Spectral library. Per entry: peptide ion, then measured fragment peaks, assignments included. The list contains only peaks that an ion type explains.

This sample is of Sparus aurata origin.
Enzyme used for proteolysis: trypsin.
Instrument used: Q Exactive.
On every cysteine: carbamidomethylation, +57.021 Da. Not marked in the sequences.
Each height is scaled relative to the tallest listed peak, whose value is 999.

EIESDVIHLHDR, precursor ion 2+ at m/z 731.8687
• 102.055[344] <a1>
• 110.071[172] <imm. H>
• 158.092[55] <y1-NH3>
• 175.118[596] <y1>
• 199.071[206] <internal ES-H2O>
• 215.138[999] <a2>
• 217.082[51] <internal ES>
• 225.123[247] <b2-H2O>
• 243.133[321] <b2>
• 251.149[69] <internal IH>
• 290.145[146] <y2>
• 302.133[68] <internal SDV>
• 314.098[103] <internal ESD-H2O>
• 328.186[169] <internal DVI>
• 332.108[119] <internal ESD>
• 354.165[166] <b3-H2O>
• 372.173[71] <b3>
• 415.218[58] <internal SDVI>
• 427.203[388] <y3>
• 445.252[108] <y7^2>
• 540.287[466] <y4>
• 546.283[196] <y9^2>
• 556.225[119] <b5-H2O>
• 574.234[109] <b5>
• 601.798[83] <y10-H2O^2>
• 602.292[64] <y10-NH3^2>
• 610.802[231] <y10^2>
• 655.291[83] <b6-H2O>
• 667.347[69] <y11^2>
• 673.301[121] <b6>
• 677.346[796] <y5>
• 722.861[339] <precursor-H2O^2>
• 790.430[465] <y6>
• 889.499[213] <y7>
• 923.440[82] <b8>
• 1004.524[205] <y8>
• 1036.525[57] <b9>
• 1091.558[390] <y9>
• 1202.585[53] <y10-H2O>
• 1220.599[399] <y10>
Certainty: high, 99%

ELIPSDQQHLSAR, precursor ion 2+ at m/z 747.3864
• 110.071[86] <imm. H>
• 175.118[213] <y1>
• 215.138[487] <a2>
• 225.122[76] <b2-H2O>
• 243.132[695] <b2>
• 300.117[59] <internal PSD>
• 333.186[135] <y3>
• 446.269[80] <y4>
• 477.737[60] <y8^2>
• 521.255[89] <y9^2>
• 556.229[42] <internal PSDQQ>
• 569.780[999] <y10^2>
• 583.327[162] <y5>
• 626.323[68] <y11^2>
• 711.384[72] <y6>
• 839.442[111] <y7>
• 954.464[59] <y8>
• 1041.501[136] <y9>
• 1121.525[43] <y10-NH3>
• 1138.560[912] <y10>
Certainty: high, 99%